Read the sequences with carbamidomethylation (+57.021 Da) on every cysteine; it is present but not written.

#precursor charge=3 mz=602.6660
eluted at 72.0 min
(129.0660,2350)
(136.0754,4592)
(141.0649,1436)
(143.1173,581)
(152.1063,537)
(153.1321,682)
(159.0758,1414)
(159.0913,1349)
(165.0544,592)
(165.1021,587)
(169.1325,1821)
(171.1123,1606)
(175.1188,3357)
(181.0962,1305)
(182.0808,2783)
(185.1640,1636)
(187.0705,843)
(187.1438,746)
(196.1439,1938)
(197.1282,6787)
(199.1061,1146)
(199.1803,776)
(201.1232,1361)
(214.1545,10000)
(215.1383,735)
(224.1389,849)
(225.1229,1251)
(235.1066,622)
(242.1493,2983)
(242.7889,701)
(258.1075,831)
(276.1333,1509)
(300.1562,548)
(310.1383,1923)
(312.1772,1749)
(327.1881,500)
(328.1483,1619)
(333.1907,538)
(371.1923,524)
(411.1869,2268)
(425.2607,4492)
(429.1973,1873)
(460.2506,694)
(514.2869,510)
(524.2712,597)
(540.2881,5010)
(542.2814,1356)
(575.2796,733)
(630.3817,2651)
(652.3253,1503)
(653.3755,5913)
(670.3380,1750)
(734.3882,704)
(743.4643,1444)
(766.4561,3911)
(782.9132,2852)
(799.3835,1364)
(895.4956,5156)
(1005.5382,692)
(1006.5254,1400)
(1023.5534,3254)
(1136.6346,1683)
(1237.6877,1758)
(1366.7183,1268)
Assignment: QLPTETLQELLDLHR, probability 0.99
Chemical formula: C79H132N22O26; Monoisotopic mass: 1804.9683 Da; Share of listed intensity explained: 68%; Cleavages seen: 13 of 14; Observed mass: 1804.976 Da
Peak identities: 171.11: int(PT-CO), 175.12: y1, 181.10: int(PT-H2O), 187.14: int(TL-CO), 197.13: int(TL-H2O), 199.11: int(PT), 214.15: a2, 215.14: int(TL), 224.14: b2-H2O, 225.12: b2-NH3, 242.15: b2, 258.11: int(QE), 310.14: int(PTE-H2O), 312.18: y2, 327.19: y5 2+, 328.15: int(PTE), 371.19: int(LQE), 425.26: y3, 429.20: int(PTET), 540.29: y4, 542.28: int(PTETL), 652.33: b6-H2O, 653.38: y5, 670.34: b6, 734.39: y12 2+, 766.46: y6, 782.91: y13 2+, 895.50: y7, 1005.54: y8-H2O, 1006.53: y8-NH3, 1023.55: y8, 1136.63: y9, 1237.69: y10, 1366.72: y11

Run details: Organism: Homo sapiens. Sample conditions: strain: HCA2-hTert; material: primary fibroblasts; genotype: ATG7 knockout; treatment: heavy SILAC labeling (13C6 Arg, 13C6 Lys); time: 2 days of labeling; medium: SILAC MEM with 15% dialyzed FBS; setting: confluent quiescent culture. Fragmentation used: HCD.